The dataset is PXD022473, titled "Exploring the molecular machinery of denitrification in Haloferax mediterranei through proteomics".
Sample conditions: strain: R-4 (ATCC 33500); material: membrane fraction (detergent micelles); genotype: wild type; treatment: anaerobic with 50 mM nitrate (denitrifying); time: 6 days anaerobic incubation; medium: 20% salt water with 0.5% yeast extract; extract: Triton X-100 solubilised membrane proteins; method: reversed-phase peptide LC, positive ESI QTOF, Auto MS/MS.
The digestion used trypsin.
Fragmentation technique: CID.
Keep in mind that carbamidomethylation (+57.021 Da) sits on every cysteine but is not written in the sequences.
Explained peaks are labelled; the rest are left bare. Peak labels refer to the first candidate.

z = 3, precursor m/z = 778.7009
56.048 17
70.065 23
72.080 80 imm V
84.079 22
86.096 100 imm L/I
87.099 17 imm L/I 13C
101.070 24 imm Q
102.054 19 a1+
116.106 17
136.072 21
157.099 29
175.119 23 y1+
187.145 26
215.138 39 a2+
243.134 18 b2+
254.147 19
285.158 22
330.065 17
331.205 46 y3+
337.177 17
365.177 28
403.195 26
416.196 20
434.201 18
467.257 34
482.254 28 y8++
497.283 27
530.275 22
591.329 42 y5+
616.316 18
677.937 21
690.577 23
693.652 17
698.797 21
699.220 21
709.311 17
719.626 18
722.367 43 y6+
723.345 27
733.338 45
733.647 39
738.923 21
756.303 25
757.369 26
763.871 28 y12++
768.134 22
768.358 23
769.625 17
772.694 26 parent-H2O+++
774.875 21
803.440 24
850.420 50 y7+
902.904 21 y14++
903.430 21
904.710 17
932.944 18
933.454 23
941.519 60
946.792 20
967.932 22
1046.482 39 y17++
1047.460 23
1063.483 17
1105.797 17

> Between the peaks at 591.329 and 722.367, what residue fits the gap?
Spacing 131.038 -> methionine (M), residue mass 131.040.

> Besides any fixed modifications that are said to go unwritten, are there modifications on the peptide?
Yes, the following: oxidation on M16.

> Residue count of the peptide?
The peptide has 19 residues.

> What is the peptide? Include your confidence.
ELSAEYDRDYEIQMLM(ox)GVR - good

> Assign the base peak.
Ion imm L/I is the peak at m/z 86.096: the immonium ion of leucine or isoleucine.

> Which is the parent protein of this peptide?
proline dehydrogenase (yusM, I3R1E5), residues 212 to 230.